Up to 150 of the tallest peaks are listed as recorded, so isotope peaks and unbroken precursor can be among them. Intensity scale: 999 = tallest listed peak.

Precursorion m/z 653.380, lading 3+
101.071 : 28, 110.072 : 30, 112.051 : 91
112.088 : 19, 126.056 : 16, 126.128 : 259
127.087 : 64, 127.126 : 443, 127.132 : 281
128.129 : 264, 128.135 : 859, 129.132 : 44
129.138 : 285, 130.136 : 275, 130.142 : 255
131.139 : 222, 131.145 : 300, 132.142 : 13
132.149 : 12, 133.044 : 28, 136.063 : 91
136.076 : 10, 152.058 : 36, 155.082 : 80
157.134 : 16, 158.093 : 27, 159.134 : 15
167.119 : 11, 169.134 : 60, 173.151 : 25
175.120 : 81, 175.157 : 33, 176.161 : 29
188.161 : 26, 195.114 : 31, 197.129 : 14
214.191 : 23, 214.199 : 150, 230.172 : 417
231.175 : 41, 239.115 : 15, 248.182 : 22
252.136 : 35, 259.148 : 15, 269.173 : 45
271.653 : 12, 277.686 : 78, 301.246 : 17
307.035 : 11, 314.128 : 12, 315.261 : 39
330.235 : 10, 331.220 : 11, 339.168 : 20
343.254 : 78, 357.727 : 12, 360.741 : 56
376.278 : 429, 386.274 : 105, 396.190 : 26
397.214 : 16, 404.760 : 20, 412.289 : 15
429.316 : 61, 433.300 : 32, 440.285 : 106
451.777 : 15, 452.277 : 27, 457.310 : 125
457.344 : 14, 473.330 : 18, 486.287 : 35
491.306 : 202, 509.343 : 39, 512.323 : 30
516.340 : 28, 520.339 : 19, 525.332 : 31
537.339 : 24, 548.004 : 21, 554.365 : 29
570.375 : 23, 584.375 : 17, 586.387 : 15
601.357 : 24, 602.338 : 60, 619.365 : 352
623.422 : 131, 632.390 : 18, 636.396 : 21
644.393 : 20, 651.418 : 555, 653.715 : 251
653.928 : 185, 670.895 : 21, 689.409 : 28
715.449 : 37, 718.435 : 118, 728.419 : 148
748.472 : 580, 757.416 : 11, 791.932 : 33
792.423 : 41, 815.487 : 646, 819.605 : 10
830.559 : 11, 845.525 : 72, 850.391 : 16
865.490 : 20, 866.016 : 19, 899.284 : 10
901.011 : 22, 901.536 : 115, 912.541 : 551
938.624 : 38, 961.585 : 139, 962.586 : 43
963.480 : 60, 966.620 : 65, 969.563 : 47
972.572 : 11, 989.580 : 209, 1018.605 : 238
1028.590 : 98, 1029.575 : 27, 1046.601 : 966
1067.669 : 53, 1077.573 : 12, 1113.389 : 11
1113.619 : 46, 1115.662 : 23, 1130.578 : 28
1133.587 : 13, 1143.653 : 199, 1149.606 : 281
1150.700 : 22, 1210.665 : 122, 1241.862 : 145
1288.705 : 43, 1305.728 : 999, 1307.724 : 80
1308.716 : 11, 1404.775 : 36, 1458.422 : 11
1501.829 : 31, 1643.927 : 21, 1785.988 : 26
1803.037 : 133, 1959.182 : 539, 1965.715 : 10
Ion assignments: 376.278: y1; 491.306: y2; 619.365: y3; 718.435: y4; 815.487: y5; 912.541: y6; 969.563: y7; 1113.619: y9; 1210.665: y10; 1307.724: y11; 1404.775: y12; 1501.829: y13; 386.274: b1; 457.310: b2; 554.365: b3; 277.686: b3^2+; 651.418: b4; 748.472: b5; 845.525: b6; 451.777: b7^2+; 989.580: b8; 1046.601: b9; 1143.653: b10; 791.932: b14^2+; 601.357: y3-18; 602.338: y3-17; 440.285: b2-17; 537.339: b3-17; 269.173: b3-17^2+; 486.287: b8-18^2+; 1028.590: b9-18; 1029.575: b9-17; 429.316: a2; 623.422: a4; 961.585: a8; 1018.605: a9; 1115.662: a10; 127.087: int PG-28; 155.082: int PG; 167.119: int PP-28; 169.134: int PV-28; 195.114: int PP; 197.129: int PV; 252.136: int PPG; 339.168: int PPGS; 396.190: int PPGSG; 101.071: imm Q; 112.088: imm R-17; 230.172: whole tag; 126.128: reporter; 127.126: reporter; 127.132: reporter; 128.129: reporter; 128.135: reporter; 129.132: reporter; 129.138: reporter; 130.136: reporter; 130.142: reporter; 131.139: reporter; 131.145: reporter; 132.142: reporter 13C; 132.149: reporter 13C; 231.175: whole tag 13C; 962.586: a8 13C
Proposed sequence: (tmt)-RAPPPPGSGPPVQDK(tmt)
ID confidence: 0.99
Other possibilities: none
Calculated mass: 1957.1151 Da
Share of listed intensity explained: 69%
Bond coverage: 14 of 14
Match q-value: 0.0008
From protein: Protein cordon-bleu (COBL, O75128)
Species: Homo sapiens
Observed mass: 1957.118 Da

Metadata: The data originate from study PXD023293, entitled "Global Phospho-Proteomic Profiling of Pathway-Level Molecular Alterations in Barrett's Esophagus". Source species: Homo sapiens. Experimental condition: material: esophageal biopsy; multiplexed: Barrett's esophagus, paired adjacent normal and non-Barrett's control biopsies. Protease used: trypsin. Mass spectrometer: Q Exactive HF-X. Peaks come from MaxQuant's processed lists, in which most multiply charged fragments are given as 1+.